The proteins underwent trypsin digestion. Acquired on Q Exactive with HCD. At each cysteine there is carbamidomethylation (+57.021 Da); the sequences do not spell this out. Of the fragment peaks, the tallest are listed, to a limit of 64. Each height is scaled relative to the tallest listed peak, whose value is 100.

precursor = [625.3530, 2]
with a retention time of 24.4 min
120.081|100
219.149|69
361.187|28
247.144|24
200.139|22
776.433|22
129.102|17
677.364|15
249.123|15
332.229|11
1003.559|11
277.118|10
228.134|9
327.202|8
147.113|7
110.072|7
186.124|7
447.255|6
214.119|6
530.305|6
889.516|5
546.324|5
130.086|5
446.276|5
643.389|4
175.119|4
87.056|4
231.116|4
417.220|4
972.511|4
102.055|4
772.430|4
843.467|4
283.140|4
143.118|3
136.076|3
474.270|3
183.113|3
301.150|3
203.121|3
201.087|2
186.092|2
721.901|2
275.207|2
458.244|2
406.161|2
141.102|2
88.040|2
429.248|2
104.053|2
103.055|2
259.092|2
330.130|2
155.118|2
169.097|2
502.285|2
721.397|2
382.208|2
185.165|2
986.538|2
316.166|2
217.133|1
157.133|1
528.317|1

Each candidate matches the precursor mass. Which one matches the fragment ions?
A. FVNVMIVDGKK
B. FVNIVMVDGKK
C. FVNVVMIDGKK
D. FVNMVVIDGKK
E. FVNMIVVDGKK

B, which is FVNIVMVDGKK.

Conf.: very strong
Labelled peaks: immonium F at 120.08 | a2+ at 219.15 | b3+ at 361.19 | b2+ at 247.14 | internal-NI-CO at 200.14 | y7+ at 776.43 | y1-H2O+ at 129.10 | y6+ at 677.36 | y3+ at 332.23 | y9+ at 1003.56 | internal-NI at 228.13 | internal-VNI at 327.20 | y1+ at 147.11 | internal-GK at 186.12 | y4+ at 447.26 | internal-VN at 214.12 | y8+ at 889.52 | y5+ at 546.32 | y1-NH3+ at 130.09 | a4+ at 446.28 | immonium N at 87.06 | internal-VM at 231.12 | b4+ at 474.27 | internal-DGK at 301.15 | internal-VM-CO at 203.12 | y2+ at 275.21 | internal-NIVM at 458.24 | immonium D at 88.04 | y4-H2O+ at 429.25 | immonium M at 104.05 | y9++ at 502.29 | y9-NH3+ at 986.54 | y5-H2O+ at 528.32
Probably co-isolated: FEEAEIINQR, charge 2, m/z 624.82; its peaks: y1+ at 175.12 | b2+ at 277.12 | b3+ at 406.16 | y3+ at 417.22 | y4+ at 530.31 | y5+ at 643.39 | y6+ at 772.43 | y7+ at 843.47 | y8+ at 972.51